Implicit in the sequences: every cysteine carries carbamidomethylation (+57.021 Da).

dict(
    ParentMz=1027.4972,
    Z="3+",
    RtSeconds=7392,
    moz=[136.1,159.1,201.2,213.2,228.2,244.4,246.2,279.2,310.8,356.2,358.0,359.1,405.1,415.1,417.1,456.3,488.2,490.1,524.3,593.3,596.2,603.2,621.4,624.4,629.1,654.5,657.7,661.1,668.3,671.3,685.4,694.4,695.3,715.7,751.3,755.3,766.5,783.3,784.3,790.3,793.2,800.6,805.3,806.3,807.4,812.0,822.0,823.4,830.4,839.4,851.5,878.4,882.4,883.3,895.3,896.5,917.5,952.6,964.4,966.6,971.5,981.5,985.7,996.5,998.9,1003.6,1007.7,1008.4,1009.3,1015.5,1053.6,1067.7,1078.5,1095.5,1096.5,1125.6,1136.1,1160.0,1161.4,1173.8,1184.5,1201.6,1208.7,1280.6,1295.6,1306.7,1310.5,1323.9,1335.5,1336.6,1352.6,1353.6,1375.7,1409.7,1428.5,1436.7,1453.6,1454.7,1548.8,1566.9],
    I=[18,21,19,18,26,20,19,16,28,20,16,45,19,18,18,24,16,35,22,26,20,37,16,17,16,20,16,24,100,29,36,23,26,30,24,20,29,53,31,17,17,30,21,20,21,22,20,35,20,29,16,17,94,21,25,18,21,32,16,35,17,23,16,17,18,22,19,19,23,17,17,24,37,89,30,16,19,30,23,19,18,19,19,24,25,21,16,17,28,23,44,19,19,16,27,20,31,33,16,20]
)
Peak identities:
524.3,y4
668.3,y6 +GS
783.3,y7 +D
882.4,y8 +V
981.5,y9 +V
1095.5,y10 +N
1208.7,y11 +L
1295.6,y12 +S
1352.6,y13 +G
1566.9,y15 +IT
359.1,b3 +MNL
490.1,b4 +M
603.2,b5 +I
1078.5,b10
964.4,y9-17
1436.7,y14-17
1548.8,y15-18
1453.6,b28^2 or y14
136.1,imm. Y
784.3,y7 M+1
883.3,y8 M+1
1096.5,y10 M+1
1353.6,y13 M+1
Ranked matches:
#1 MNLMIVGDGM[+15.9949]YATTITGSLNVVDGSTTFR - 99%
Elemental formula: C131H214N34O45S3 | Monoisotopic mass: 3079.4664 Da | Mass error: +1.1 ppm | Backbone bonds with an ion: 14 of 28

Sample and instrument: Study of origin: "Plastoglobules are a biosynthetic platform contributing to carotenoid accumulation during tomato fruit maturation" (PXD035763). Sample source (organism): Solanum lycopersicum. Plastoglobules were isolated from chloroplasts of mature green tomato fruit and chromoplasts of ripe red fruit. Their proteomes were compared to test whether chromoplast plastoglobules act as a carotenoid biosynthesis platform. Two independent biological replicates were analysed per plastid type. Recorded for this sample: strain: Micro-Tom; material: fruit plastoglobules. Peptides were generated by digestion with trypsin. Acquired on Orbitrap Exploris 480. Fragment masses are of low resolution, good to about 0.5 m/z.